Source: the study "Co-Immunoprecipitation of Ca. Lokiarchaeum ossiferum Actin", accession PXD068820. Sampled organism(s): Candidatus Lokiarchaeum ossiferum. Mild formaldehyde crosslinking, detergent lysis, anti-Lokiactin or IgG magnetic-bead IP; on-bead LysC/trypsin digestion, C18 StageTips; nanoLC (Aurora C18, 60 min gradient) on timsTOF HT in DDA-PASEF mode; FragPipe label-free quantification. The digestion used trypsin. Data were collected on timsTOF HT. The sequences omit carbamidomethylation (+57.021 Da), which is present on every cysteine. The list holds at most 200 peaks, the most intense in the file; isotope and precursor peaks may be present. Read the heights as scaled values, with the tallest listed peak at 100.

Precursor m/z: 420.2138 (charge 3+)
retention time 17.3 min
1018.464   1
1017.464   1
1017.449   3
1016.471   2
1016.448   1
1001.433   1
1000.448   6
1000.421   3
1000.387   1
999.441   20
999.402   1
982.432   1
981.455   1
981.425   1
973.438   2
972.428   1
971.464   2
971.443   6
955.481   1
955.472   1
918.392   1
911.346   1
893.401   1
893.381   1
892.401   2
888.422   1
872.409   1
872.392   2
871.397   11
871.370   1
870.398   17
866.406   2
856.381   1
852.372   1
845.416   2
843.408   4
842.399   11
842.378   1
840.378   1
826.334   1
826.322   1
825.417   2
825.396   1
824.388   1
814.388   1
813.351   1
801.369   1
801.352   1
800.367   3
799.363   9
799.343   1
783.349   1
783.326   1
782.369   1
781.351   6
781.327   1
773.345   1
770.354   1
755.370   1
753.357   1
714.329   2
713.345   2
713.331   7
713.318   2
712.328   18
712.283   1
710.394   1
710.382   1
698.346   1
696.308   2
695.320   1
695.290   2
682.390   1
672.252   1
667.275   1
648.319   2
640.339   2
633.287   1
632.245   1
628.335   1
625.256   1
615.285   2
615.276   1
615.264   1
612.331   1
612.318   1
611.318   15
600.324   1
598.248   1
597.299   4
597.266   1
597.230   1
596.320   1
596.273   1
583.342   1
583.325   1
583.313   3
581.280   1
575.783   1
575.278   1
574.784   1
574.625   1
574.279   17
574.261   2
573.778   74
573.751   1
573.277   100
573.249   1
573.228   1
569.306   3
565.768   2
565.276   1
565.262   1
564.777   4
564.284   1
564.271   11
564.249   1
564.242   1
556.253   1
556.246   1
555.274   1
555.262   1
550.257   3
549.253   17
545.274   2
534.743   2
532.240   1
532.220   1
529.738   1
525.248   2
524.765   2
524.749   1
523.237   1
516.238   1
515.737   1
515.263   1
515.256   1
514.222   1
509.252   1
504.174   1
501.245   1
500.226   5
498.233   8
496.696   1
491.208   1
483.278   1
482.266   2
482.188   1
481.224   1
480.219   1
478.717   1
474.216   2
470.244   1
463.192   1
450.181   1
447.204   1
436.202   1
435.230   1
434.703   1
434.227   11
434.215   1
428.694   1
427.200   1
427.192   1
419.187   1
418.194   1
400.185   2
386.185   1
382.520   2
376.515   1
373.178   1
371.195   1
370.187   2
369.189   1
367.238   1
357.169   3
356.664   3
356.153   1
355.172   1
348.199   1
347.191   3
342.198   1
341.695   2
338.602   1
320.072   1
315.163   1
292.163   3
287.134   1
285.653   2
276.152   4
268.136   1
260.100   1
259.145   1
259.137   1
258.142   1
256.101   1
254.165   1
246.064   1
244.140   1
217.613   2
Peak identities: y4^2 at 217.613; y2-H2O at 258.142; y2 at 276.152; y3 at 347.191; b3 at 367.238; PRD internal at 369.189; y10^3 at 382.520; y4 at 434.227; y4 M+1 at 435.230; b4 at 482.266; PRDE internal at 498.233; y9-H2O^2 at 515.737; y9-H2O^2 M+1 at 516.238; y9^2 at 524.749; y5-NH3 at 532.220; y5 at 549.253; y5 M+1 at 550.257; y10-H2O^2 at 564.271; y10-H2O^2 M+1 at 564.777; y10-H2O^2 M+2 at 565.276; y10^2 at 573.277; y10^2 M+1 at 573.778; y10^2 M+2 at 574.279; y10^2 M+3 at 574.784; PRDEV internal at 597.299; b5 at 611.318; b5 M+1 at 612.318; y6 at 648.319; a6 at 682.390; b6 at 710.382; PRDEVD internal at 712.328; PRDEVD internal M+1 at 713.331; PRDEVD internal M+2 at 714.329; b7 at 825.417; y8 at 892.401; y8 M+1 at 893.401
Interpretation: IPRDEVDSAEK 99%
Chemical formula: C52H87N15O21 | Monoisotopic mass: 1257.6201 Da | Error: -0.4 ppm | Bond coverage: 9 of 10 | Taxon: Candidatus Lokiarchaeum